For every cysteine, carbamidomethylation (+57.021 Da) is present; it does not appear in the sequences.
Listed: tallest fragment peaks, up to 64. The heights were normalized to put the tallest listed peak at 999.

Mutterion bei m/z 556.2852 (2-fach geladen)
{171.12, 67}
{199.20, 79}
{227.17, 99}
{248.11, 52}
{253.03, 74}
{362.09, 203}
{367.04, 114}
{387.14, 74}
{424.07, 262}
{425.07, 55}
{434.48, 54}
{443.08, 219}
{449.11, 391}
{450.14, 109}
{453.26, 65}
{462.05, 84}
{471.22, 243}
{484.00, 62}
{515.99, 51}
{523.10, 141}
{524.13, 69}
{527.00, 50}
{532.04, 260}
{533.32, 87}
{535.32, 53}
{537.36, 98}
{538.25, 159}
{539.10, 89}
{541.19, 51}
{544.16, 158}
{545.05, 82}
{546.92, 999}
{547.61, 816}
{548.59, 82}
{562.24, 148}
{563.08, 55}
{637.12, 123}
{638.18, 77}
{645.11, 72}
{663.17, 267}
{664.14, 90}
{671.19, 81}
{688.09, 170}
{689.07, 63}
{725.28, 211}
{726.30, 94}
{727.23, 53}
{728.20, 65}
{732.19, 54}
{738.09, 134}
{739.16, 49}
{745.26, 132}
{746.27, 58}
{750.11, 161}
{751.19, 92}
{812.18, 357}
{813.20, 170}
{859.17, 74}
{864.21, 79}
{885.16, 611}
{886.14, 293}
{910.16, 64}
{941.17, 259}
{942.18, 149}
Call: GLESYLSNTK
Confidence in the match: confident, 99%
Competing matches: nothing close
Mods: none
Elemental formula: C48H78N12O18
Mass error: +0.1 ppm
Explained intensity: 45%
Bond coverage: 7 of 9
Protein match: transaldolase (KP509_29G020100, A0A8T2R5A9)
Location: 377-386
Observed mass: 1110.556 Da
Fragment annotation:
b2: 171.12
y2: 248.11
y3: 362.09
b4: 387.14
y4: 449.11
y4+i: 450.14
y8^2: 471.22
b5-H2O: 532.04
y5-H2O: 544.16
parent-H2O^2: 546.92
y5: 562.24
y5+i: 563.08
b6-H2O: 645.11
b6: 663.17
b6+i: 664.14
y6: 725.28
y6+i: 726.30
b7-H2O: 732.19
b7: 750.11
b7+i: 751.19
y7: 812.18
y7+i: 813.20
b8: 864.21

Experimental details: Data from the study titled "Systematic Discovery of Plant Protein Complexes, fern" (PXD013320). Sampled organism(s): Ceratopteris richardii. Protease: trypsin. The instrument was Orbitrap Fusion. Low-resolution MS/MS; allow 0.5 m/z on fragment masses.